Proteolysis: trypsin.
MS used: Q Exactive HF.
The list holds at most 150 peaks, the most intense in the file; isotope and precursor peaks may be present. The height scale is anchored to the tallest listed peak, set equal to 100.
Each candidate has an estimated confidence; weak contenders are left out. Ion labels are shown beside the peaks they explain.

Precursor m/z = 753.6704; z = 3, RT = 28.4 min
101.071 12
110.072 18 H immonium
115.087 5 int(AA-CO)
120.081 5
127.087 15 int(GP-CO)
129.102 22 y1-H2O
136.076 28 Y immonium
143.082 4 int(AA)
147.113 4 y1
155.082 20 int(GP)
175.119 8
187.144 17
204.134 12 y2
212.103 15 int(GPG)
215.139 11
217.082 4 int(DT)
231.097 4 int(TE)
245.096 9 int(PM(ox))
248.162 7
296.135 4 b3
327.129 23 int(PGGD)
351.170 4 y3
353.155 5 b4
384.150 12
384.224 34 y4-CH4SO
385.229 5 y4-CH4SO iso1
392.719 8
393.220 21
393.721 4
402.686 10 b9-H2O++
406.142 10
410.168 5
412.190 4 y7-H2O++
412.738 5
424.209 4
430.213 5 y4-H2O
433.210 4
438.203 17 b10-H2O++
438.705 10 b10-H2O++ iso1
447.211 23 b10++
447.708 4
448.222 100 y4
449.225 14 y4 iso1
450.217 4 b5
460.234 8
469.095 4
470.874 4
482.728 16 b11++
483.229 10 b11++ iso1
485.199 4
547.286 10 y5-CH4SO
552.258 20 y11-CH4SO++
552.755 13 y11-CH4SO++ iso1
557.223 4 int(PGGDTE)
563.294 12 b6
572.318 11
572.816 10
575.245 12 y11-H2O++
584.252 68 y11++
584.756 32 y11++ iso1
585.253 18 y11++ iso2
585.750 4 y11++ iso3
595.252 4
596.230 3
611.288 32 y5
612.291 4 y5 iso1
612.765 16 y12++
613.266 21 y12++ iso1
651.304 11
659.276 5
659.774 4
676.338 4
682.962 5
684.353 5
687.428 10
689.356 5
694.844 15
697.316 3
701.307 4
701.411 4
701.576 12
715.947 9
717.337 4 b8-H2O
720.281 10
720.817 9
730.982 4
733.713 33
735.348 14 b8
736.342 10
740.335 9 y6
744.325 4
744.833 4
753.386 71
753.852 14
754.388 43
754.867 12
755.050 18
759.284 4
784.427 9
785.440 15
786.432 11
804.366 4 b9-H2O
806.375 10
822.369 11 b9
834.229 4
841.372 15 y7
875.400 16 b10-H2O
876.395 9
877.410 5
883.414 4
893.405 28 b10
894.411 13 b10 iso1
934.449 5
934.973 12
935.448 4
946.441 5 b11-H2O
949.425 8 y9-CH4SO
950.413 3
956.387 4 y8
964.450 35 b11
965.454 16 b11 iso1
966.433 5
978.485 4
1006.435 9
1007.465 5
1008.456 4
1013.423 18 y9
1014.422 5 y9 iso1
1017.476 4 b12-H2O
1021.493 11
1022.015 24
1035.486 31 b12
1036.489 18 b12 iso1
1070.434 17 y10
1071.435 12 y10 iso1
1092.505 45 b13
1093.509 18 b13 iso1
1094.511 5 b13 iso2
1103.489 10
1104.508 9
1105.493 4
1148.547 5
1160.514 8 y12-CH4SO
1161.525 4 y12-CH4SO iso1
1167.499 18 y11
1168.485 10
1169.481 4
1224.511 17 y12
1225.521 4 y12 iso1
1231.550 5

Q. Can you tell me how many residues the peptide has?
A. A total of 24 residues.

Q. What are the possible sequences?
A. SAHGPLGDSAAAGPGGDTEYPM(ox)GK, 99%

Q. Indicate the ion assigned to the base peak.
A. Ion y4 is the peak at m/z 448.222: the last 4 residues (PMGK), charge 1+.